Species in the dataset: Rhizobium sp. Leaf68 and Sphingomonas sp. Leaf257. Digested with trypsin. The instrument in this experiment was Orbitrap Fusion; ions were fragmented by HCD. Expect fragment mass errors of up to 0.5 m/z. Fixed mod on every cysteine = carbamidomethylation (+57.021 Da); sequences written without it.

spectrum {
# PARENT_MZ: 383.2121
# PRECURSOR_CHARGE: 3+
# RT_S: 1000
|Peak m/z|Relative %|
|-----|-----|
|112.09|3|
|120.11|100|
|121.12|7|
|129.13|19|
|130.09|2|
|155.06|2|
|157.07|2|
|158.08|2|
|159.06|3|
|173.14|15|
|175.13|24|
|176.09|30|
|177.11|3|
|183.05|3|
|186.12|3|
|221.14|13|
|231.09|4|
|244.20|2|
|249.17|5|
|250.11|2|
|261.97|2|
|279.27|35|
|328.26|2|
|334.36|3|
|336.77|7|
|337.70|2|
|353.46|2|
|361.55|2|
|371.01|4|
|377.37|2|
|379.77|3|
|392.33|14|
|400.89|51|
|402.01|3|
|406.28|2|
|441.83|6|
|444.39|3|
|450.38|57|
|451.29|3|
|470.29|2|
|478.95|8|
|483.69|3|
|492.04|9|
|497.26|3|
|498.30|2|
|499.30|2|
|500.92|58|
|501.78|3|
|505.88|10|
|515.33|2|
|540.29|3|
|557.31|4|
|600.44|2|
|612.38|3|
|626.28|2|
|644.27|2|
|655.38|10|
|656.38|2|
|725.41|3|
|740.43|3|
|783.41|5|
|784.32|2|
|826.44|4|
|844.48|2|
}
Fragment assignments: imm F at 120.11 | y1-H2O at 157.07 | y1 at 175.13 | a2 at 221.14 | b2-H2O at 231.09 | b2 at 249.17 | y4^2 at 279.27 | y5^2 at 336.77 | y6^2 at 400.89 | y7^2 at 450.38 | y8-H2O^2 at 492.04 | y8^2 at 500.92 | y4 at 557.31 | y5-NH3 at 655.38 | y5-NH3+i at 656.38 | b7 at 844.48
Proposed sequence: FTVKDRPER - 99%
Precursor mass error: -0.1 ppm; Share of listed intensity explained: 64%; Cleavages seen: 7 of 8; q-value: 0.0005; Protein: HU family DNA-binding protein (HKX05_16485, A0A7Y7URV5); Residues: 50-58; Precursor neutral mass: 1146.614 Da